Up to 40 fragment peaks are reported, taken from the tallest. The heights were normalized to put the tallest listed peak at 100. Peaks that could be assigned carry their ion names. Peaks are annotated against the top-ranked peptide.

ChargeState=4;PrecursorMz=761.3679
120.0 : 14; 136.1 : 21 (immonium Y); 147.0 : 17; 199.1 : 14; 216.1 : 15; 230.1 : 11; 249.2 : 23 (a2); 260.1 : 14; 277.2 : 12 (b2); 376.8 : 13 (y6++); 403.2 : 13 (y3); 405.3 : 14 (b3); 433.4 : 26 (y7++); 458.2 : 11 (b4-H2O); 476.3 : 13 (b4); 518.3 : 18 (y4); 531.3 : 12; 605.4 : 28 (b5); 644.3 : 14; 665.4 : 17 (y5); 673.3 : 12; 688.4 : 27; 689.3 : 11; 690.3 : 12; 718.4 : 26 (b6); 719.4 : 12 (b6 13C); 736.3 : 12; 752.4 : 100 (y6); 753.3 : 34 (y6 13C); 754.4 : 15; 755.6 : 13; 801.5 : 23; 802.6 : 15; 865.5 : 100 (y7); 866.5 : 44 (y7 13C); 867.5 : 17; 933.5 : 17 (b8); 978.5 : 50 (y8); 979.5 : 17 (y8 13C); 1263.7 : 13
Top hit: LYQAELSQMQTQISETNVILSM[Oxidation]DNNR, probability 0.90
Molecular formula: C126H208N36O47S2 | Calculated mass: 3041.4434 Da | Precursor error: -0.3 ppm | Backbone bonds with an ion: 12 of 25 | Protein: Keratin, type II cytoskeletal 1 (KRT1, P04264) | Position in protein: 318-343 | Cleavage: one end was not made by the enzyme | Residues the ladder does not order: L1-Y2, S7-Q8, M9-V18, N24-R26

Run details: Source organism: Homo sapiens. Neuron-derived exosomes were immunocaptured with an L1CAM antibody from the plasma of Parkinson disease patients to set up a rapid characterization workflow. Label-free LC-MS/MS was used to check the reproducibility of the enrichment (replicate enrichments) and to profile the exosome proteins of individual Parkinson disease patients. The sample: material: neuron-derived exosomes from blood plasma; clinical group: Parkinson disease; extract: L1CAM immunocapture, S-trap tryptic digest. The sample was digested using trypsin. The spectra come from Orbitrap Fusion, and fragmentation was by HCD. The fragment scans are low resolution (about ±0.5 m/z).